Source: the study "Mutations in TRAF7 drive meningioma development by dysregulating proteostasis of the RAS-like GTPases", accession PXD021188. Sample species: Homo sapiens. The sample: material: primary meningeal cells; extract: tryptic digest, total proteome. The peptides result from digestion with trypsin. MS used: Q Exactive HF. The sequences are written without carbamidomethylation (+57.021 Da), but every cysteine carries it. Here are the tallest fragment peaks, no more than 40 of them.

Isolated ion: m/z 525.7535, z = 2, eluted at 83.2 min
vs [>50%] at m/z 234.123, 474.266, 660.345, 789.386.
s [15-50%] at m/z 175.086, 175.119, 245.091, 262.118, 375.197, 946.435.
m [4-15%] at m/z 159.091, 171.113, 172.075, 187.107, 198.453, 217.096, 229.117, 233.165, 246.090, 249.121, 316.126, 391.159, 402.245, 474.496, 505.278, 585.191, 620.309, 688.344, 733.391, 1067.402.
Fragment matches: y5 = 660.345, a2 = 234.123, y6 = 789.386, y4 = 474.266, y1 = 175.119, y3 = 375.197, b2 = 262.118, b2-NH3 = 245.091, b3 = 391.159, imm W = 159.091, int. EW = 316.126, int. VA = 171.113
Sequences that fit:
#1 NFEWVAER, probability 0.99
Chemical formula: C48H67N13O14; Calculated mass: 1049.4930 Da; Share of listed intensity explained: 73%; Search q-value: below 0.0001; Protein match: Bifunctional phosphoribosylaminoimidazole carboxylase/phosphoribosylaminoimidazole succinocarboxamide synthetase (PAICS, P22234); Protein positions: 248-255; Taxon: Homo sapiens; Precursor neutral mass: 1049.492 Da; Stretches of unproven order: N1-F2, A6-E7